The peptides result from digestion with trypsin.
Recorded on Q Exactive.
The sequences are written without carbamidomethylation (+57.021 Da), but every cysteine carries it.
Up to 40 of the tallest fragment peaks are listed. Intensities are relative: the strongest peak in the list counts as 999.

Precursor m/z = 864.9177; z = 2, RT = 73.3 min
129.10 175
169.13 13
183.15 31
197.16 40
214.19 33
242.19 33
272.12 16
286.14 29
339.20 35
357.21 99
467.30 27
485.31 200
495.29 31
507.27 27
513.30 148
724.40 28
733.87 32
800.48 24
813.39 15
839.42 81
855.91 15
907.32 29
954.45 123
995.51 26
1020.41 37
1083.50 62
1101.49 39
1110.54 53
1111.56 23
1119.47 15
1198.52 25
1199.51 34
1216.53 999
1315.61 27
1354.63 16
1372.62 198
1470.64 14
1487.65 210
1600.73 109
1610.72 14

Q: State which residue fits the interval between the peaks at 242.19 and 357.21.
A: The gap comes to 115.02. The residue that fits is aspartate (D), residue mass 115.03.

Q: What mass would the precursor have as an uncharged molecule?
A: Multiplying (m/z − 1.00728) by 2 gives a neutral mass of 1727.821 Da.

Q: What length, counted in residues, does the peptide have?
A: Residue count: 15.

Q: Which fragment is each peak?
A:
mz,ion
907.32,y7
1020.41,y8
1119.47,y9
1216.53,y10
1315.61,y11
1372.62,y12
1487.65,y13
1600.73,y14
242.19,b2
357.21,b3
513.30,b5
733.87,b13²⁺
1198.52,y10-H2O
1199.51,y10-NH3
339.20,b3-H2O
495.29,b5-H2O
214.19,a2
485.31,a5
855.91,p-H2O²⁺
272.12,int DGV
286.14,int LDG
724.40,int PVIREE

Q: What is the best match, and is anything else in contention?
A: KLDGVPVIREEDDED
P(correct): 0.99

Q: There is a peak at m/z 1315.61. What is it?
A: The peak at m/z 1315.61 is y11: the last 11 residues (VPVIREEDDED), charge 1+.

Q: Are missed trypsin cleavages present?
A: Yes, 2: after K1 and R9.